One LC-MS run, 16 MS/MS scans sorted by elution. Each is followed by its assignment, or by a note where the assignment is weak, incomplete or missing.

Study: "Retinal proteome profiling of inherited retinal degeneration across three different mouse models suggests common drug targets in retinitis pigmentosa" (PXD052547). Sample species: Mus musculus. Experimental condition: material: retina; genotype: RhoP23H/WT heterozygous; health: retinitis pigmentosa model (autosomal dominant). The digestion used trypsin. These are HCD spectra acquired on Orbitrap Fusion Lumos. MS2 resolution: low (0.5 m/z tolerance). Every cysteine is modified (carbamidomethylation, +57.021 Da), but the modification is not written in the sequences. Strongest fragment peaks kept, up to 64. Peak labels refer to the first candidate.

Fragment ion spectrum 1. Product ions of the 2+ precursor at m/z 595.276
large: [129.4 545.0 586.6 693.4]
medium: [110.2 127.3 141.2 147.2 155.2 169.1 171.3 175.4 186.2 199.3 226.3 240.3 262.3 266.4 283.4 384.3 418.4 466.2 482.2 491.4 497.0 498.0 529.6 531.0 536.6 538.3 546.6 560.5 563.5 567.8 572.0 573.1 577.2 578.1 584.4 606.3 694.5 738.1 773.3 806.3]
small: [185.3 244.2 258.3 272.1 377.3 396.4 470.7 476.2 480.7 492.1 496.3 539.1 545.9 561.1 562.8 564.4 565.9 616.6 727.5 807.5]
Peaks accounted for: [(262.3, "y2"), (377.3, "y3"), (491.4, "y4"), (606.3, "y5"), (693.4, "y6"), (806.3, "y7"), (545.0, "y10++"), (199.3, "b2"), (384.3, "b4"), (584.4, "b6"), (171.3, "a2"), (586.6, "precursor-H2O++"), (694.5, "y6 13C"), (807.5, "y7 13C")]
Possible sequences: {"TPGQLSDNN(deam)SR": "confident"}

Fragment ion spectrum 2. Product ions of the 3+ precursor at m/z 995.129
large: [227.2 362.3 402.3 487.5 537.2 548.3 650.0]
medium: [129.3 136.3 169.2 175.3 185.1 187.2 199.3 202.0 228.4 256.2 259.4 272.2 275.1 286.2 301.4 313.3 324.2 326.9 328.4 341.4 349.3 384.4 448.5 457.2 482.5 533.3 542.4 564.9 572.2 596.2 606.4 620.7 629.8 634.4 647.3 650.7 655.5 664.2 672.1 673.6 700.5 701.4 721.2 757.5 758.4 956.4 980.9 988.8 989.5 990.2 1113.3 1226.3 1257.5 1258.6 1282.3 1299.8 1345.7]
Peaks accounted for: [(175.3, "y1"), (402.3, "y3"), (202.0, "y3++"), (259.4, "y4++"), (487.5, "y8++"), (537.2, "y9++"), (650.0, "y11++"), (700.5, "y12++"), (533.3, "b5"), (564.9, "b11++"), (1257.5, "b12"), (721.2, "b14++"), (313.3, "y2-H2O"), (384.4, "y3-H2O"), (185.1, "b2-H2O"), (272.2, "b3-H2O"), (1282.3, "b25-H2O++"), (988.8, "precursor-H2O+++")]
Possible sequences: {"DSSSRPETGPNESPAATPEVPTEEDARR selected as M+1": "tentative", "DSSSRPETGPN(deam)ESPAATPEVPTEEDARR": "doubtful"}

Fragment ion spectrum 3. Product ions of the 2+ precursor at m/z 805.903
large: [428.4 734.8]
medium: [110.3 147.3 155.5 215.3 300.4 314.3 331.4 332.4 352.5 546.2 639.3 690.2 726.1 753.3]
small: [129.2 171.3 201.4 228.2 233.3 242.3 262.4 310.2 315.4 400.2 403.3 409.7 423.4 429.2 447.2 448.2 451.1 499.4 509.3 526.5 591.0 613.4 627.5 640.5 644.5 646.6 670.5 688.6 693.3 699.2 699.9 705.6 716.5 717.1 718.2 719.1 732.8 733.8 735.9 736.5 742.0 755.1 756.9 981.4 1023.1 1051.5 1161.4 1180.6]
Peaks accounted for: [(147.3, "y1"), (310.2, "y2"), (447.2, "y3"), (546.2, "y4"), (718.2, "y6"), (1051.5, "y9"), (1180.6, "y10"), (690.2, "y12++"), (332.4, "b3"), (314.3, "b3-H2O"), (613.4, "b6-H2O")]
Possible sequences: {"MTVVQ(deam)AYVGDVHYK": "leaning", "MTVVQAYVGDVHYK selected as M+1": "doubtful"}

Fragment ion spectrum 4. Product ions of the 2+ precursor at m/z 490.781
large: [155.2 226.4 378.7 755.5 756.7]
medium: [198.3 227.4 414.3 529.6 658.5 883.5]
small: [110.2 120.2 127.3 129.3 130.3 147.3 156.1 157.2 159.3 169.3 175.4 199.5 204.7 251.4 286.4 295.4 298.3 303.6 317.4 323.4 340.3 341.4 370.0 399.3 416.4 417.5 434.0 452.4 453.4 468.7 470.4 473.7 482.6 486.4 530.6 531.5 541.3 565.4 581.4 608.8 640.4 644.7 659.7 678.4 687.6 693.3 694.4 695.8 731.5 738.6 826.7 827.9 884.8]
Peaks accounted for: [(175.4, "y1"), (416.4, "y3"), (529.6, "y4"), (658.5, "y5"), (755.5, "y6"), (378.7, "y6++"), (826.7, "y7"), (883.5, "y8"), (155.2, "b2"), (226.4, "b3"), (323.4, "b4"), (452.4, "b5"), (565.4, "b6"), (678.4, "b7"), (286.4, "y2-NH3"), (738.6, "y6-NH3"), (127.3, "a2"), (198.3, "a3"), (530.6, "y4 13C"), (659.7, "y5 13C")]
Possible sequences: {"PGAPELLQR": "confident"}

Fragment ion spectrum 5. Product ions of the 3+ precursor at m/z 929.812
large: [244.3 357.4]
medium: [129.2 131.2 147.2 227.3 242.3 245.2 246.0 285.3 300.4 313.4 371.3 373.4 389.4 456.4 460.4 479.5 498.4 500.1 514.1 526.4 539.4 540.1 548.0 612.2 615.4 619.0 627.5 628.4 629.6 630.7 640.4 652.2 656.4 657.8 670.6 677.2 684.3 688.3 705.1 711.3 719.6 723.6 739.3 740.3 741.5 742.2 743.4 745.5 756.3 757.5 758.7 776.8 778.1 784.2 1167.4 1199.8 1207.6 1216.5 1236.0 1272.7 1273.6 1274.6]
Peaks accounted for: [(147.2, "y1"), (244.3, "y2"), (357.4, "y3"), (456.4, "y4"), (656.4, "y6"), (757.5, "y7"), (479.5, "y9++"), (1199.8, "y21++"), (1273.6, "y22++"), (242.3, "b2"), (389.4, "b3"), (526.4, "b4"), (640.4, "b5"), (739.3, "b6"), (627.5, "b10++"), (684.3, "b11++"), (778.1, "b20+++"), (129.2, "y1-H2O"), (227.3, "y2-NH3"), (371.3, "b3-H2O"), (711.3, "y13++ or b18+++")]
Possible sequences: {"IQFHNVKPECLDAYNSLTEAVLPK selected as M+1": "leaning", "IQFHNVKPECLDAYN(deam)SLTEAVLPK": "doubtful"}

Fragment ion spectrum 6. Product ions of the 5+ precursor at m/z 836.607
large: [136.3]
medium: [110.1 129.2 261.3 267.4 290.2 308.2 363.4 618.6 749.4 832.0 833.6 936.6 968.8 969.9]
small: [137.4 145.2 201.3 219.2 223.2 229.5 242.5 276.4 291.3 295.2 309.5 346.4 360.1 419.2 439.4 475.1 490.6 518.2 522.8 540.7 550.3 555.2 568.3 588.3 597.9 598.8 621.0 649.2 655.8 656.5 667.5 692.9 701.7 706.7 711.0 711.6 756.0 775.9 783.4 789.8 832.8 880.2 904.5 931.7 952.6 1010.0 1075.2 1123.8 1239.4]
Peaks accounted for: [(276.4, "y2"), (618.6, "y5"), (655.8, "y11++"), (832.0, "y15++"), (952.6, "y17++"), (711.0, "y19+++"), (749.4, "y20+++"), (145.2, "b2"), (308.2, "b3"), (439.4, "b4"), (568.3, "b5"), (129.2, "y1-H2O"), (290.2, "b3-H2O"), (550.3, "b5-H2O"), (110.1, "imm H"), (136.3, "imm Y")]
Possible sequences: {"GSYMEVEDNRS(ph)QVETEDLILKPGVVHVIDIDRGEEK": "tentative", "GSYMEVEDNRSQVET(ph)EDLILKPGVVHVIDIDRGEEK": "doubtful"}

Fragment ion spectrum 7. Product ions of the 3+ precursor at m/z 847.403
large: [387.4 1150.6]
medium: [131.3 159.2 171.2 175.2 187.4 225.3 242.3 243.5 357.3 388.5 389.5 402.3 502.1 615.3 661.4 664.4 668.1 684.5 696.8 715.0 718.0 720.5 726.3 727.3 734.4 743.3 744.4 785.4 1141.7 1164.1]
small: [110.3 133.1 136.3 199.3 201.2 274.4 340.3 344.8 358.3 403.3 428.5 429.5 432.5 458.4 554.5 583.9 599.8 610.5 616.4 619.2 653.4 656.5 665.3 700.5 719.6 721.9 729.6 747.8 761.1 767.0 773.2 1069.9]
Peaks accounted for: [(175.2, "y1"), (387.4, "y3"), (615.3, "y5"), (1069.9, "y18++"), (767.0, "y19+++"), (242.3, "b2"), (402.3, "b3"), (664.4, "b11++"), (225.3, "b2-NH3"), (743.3, "y6 or y12++"), (110.3, "imm H"), (388.5, "y3 13C"), (616.4, "y5 13C")]
Possible sequences: {"LQCSLDAHEICLQDIQLDPDR selected as M+1": "leaning", "LQCSLDAHEICLQ(deam)DIQLDPDR": "doubtful"}

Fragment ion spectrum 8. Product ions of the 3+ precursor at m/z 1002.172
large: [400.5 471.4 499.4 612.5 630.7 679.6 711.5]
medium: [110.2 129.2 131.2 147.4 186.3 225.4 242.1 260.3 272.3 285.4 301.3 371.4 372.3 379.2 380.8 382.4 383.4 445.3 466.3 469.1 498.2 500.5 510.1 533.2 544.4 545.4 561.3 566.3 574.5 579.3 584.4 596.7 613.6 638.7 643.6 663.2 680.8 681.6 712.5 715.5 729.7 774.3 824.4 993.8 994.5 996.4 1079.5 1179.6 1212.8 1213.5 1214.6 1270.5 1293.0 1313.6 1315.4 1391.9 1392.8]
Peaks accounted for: [(260.3, "y2"), (445.3, "y4"), (544.4, "y5"), (824.4, "y15++"), (1213.5, "y22++"), (1270.5, "y23++"), (1313.6, "y24++"), (242.1, "b2"), (379.2, "b3"), (466.3, "b4"), (579.3, "b5"), (994.5, "b9"), (566.3, "b10++"), (679.6, "b12++"), (729.7, "b13++"), (715.5, "b19+++"), (129.2, "y1-H2O"), (561.3, "b5-H2O"), (774.3, "y14++ or y7"), (996.4, "precursor-H2O+++"), (110.2, "imm H")]
Possible sequences: {"IQHSITAQDHQ(deam)PTPDSCIISMVVGQLK": "tentative", "IQHSITAQDHQPTPDSCIISMVVGQLK selected as M+1": "doubtful", "IQHSITAQ(deam)DHQPTPDSCIISMVVGQLK": "doubtful"}

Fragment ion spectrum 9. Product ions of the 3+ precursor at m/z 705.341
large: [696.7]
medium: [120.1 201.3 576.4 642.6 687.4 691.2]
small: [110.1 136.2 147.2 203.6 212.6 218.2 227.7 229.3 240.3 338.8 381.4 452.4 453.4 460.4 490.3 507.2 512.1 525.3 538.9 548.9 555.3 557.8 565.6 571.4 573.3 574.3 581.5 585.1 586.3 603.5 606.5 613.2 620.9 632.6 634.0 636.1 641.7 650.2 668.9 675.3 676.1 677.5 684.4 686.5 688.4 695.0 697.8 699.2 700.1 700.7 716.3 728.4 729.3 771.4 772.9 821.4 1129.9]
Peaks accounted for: [(147.2, "y1"), (218.2, "y2"), (381.4, "y3"), (452.4, "y4"), (581.5, "y5"), (728.4, "y6"), (460.4, "b4"), (573.3, "b5"), (686.5, "b6"), (201.3, "y2-NH3"), (641.7, "y12-H2O++ or y12-NH3++"), (120.1, "imm F"), (136.2, "imm Y"), (574.3, "b5 13C")]
Possible sequences: {"TTEQLIEAVNN(deam)GDFEAYAK": "tentative", "TTEQLIEAVNNGDFEAYAK selected as M+1": "doubtful", "TTEQLIEAVN(deam)NGDFEAYAK": "doubtful"}

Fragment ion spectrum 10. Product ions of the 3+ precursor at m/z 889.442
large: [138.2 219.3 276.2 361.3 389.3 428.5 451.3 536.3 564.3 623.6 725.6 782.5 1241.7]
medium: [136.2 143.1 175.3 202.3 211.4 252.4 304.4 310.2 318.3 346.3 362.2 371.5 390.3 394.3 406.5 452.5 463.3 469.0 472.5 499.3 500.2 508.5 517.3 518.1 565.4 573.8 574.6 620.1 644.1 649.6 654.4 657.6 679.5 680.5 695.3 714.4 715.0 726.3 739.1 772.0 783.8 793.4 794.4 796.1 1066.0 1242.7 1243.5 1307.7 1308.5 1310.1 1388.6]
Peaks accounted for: [(175.3, "y1"), (371.5, "y3"), (428.5, "y4"), (499.3, "y5"), (725.6, "y7"), (782.5, "y8"), (1307.7, "y12"), (654.4, "y12++"), (252.4, "b2"), (406.5, "b4"), (463.3, "b5"), (469.0, "b10++"), (517.3, "b11++"), (573.8, "b12++"), (623.6, "b13++"), (389.3, "b4-NH3"), (796.1, "b16-H2O++"), (136.2, "imm Y"), (390.3, "b4-NH3 13C")]
Possible sequences: {"HNPGGPSSAMPLVLSYFQGPEAGPVR selected as M+1": "leaning", "HNPGGPSSAMPLVLSYFQ(deam)GPEAGPVR": "doubtful"}

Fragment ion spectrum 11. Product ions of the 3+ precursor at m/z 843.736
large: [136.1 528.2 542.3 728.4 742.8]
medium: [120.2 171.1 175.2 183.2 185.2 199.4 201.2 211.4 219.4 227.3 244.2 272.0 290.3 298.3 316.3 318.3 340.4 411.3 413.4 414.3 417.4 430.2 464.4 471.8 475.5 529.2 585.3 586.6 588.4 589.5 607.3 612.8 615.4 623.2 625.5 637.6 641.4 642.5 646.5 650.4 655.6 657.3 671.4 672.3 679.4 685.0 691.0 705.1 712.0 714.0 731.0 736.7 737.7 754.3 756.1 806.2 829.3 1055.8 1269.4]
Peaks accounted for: [(175.2, "y1"), (290.3, "y2"), (542.3, "y4"), (657.3, "y5"), (728.4, "y6"), (829.3, "y7"), (471.8, "y8++"), (650.4, "y11++"), (742.8, "y13++"), (340.4, "b3"), (411.3, "b4"), (641.4, "b6"), (754.3, "b7"), (615.4, "b11++"), (737.7, "b13++"), (685.0, "y12-H2O++"), (183.2, "a2"), (136.1, "imm Y"), (642.5, "b6 13C")]
Possible sequences: {"LPEADDIQYPSMLLLTADHDDR selected as M+1": "fairly confident"}

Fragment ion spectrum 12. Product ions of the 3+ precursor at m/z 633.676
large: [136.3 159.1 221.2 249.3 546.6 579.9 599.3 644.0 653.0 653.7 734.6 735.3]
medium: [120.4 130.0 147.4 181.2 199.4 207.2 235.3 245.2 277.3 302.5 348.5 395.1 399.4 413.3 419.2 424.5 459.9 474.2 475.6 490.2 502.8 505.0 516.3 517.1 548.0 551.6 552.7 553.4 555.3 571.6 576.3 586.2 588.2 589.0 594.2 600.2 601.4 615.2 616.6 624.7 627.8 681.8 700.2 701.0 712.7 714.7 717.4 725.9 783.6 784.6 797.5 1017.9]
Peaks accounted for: [(147.4, "y1"), (181.2, "y3++"), (474.2, "y4"), (797.5, "y7"), (399.4, "y7++"), (588.2, "y10++"), (653.0, "y11++"), (734.6, "y12++"), (490.2, "y12+++"), (245.2, "b2"), (594.2, "b4"), (551.6, "b8++"), (712.7, "b11++"), (130.0, "y1-NH3"), (136.3, "imm Y"), (159.1, "imm W")]
Possible sequences: {"EDWYEQLHPLILTLK selected as M+1": "confident"}

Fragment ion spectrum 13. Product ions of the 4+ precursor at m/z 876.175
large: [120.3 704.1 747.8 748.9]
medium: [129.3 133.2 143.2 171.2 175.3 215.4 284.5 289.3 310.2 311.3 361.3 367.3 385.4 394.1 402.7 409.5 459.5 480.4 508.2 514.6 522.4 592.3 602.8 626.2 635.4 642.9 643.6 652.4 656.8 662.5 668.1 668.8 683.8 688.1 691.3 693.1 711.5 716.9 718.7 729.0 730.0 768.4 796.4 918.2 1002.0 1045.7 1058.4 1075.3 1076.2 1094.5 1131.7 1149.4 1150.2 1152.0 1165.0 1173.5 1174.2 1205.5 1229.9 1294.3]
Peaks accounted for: [(175.3, "y1"), (361.3, "y3"), (691.3, "y6"), (459.5, "y8++"), (1045.7, "y9"), (1205.5, "y10"), (642.9, "b10++"), (747.8, "b12++"), (796.4, "b13++"), (1002.0, "b17++"), (668.1, "b17+++"), (1075.3, "b18++"), (120.3, "imm F")]
Possible sequences: {"RYPLEDHPEFPLPPDVVFFCQPEGCLSVR selected as M+1": "fairly confident"}

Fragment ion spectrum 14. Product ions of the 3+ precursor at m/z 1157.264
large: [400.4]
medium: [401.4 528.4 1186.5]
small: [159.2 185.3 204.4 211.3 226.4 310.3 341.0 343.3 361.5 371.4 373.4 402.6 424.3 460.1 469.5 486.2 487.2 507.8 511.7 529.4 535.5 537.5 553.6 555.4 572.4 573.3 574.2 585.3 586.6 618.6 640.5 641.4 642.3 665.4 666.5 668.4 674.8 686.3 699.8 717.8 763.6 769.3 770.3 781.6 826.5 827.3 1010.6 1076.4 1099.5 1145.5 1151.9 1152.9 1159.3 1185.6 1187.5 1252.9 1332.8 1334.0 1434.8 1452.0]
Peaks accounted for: [(400.4, "y4"), (528.4, "y5"), (641.4, "y6"), (826.5, "y8"), (1185.6, "y12"), (1332.8, "y13"), (1159.3, "y22++"), (668.4, "b7"), (781.6, "b8"), (1252.9, "b12"), (1186.5, "b22++"), (763.6, "b8-H2O"), (1434.8, "b14-H2O"), (159.2, "imm W"), (401.4, "y4 13C"), (529.4, "y5 13C"), (642.3, "y6 13C"), (827.3, "y8 13C")]
Possible sequences: {"GSVPIVN(deam)LKDEVLSPSWDSLFSGSQGQLQPGAR": "tentative", "GSVPIVNLKDEVLSPSWDSLFSGSQGQLQPGAR selected as M+1": "doubtful", "GSVPIVNLKDEVLSPSWDSLFSGSQ(deam)GQLQPGAR": "doubtful"}

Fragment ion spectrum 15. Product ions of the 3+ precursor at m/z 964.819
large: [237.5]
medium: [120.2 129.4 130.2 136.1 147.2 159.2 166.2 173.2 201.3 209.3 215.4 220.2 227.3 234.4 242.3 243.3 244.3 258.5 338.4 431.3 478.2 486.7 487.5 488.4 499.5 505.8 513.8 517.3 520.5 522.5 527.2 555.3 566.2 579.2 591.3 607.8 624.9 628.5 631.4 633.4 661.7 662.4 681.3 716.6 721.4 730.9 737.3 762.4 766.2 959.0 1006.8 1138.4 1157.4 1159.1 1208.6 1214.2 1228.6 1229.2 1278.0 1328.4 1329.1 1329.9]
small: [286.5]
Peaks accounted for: [(147.2, "y1"), (517.3, "y4"), (762.4, "y12++"), (1228.6, "y20++"), (1329.1, "y22++"), (237.5, "b2"), (338.4, "b3"), (566.2, "b5"), (681.3, "b6"), (486.7, "b8++"), (522.5, "b9++"), (628.5, "b11++"), (721.4, "b13++"), (209.3, "a2"), (959.0, "precursor-H2O+++"), (136.1, "imm Y"), (159.2, "imm W")]
Possible sequences: {"VHTVEDYQAIVDAEWN(deam)ILYDKLEK": "doubtful", "VHTVEDYQAIVDAEWNILYDKLEK selected as M+1": "doubtful", "VHTVEDYQ(deam)AIVDAEWNILYDKLEK": "doubtful"}

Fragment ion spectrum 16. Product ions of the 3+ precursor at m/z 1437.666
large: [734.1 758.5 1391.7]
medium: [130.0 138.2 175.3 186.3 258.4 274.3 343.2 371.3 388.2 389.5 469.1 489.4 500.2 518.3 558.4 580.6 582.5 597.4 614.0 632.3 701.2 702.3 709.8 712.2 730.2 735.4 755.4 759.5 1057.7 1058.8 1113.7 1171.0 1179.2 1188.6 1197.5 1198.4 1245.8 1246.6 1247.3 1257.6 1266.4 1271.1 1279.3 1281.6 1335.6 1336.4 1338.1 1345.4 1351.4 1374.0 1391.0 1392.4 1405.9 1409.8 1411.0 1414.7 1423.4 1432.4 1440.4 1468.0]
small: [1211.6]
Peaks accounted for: [(175.3, "y1"), (274.3, "y2"), (388.2, "y3"), (701.2, "y6"), (758.5, "y7"), (1057.7, "y10"), (1257.6, "y12"), (1468.0, "y14"), (1279.3, "y24++"), (1351.4, "y37+++"), (518.3, "b4"), (632.3, "b5"), (371.3, "y3-NH3 or b3-H2O"), (759.5, "y7 13C")]
Possible sequences: {"EMQENDASM(ox)QNVVFDYLHATAFQGTPLAQ(deam)AVEGPSENVR": "leaning", "EMQENDASM(ox)QNVVFDYLHATAFQGTPLAQAVEGPSENVR selected as M+1": "doubtful"}